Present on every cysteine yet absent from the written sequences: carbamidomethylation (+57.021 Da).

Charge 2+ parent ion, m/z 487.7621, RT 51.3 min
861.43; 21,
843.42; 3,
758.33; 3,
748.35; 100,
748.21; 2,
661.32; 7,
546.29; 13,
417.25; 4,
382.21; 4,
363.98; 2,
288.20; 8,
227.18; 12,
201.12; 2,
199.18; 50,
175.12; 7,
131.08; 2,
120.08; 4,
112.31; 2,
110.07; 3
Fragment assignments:
175.12,y1 +R
288.20,y2 +I
417.25,y3 +E
546.29,y4 +E
661.32,y5 +D
748.35,y6 +S
861.43,y7 +L
227.18,b2 +LL
843.42,y7-H2O
199.18,a2
201.12,int(LS)
Peptide call: LLSDEEIR (confidence 0.99)
Formula: C41H71N11O16
Intensity explained: 91%
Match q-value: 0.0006
Protein: Lamin-1 (A0A125S9M4)
Taxon: Hypsibius exemplaris
Neutral mass: 973.510 Da
Order not shown by the fragments: none

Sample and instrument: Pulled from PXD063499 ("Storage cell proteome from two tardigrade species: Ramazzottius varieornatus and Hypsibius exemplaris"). The study's record names Ramazzottius varieornatus and Hypsibius exemplaris. Recorded for this sample: material: storage cells; treatment: starved 48 h. The protease here was trypsin. Acquired on Orbitrap Exploris 480 with HCD.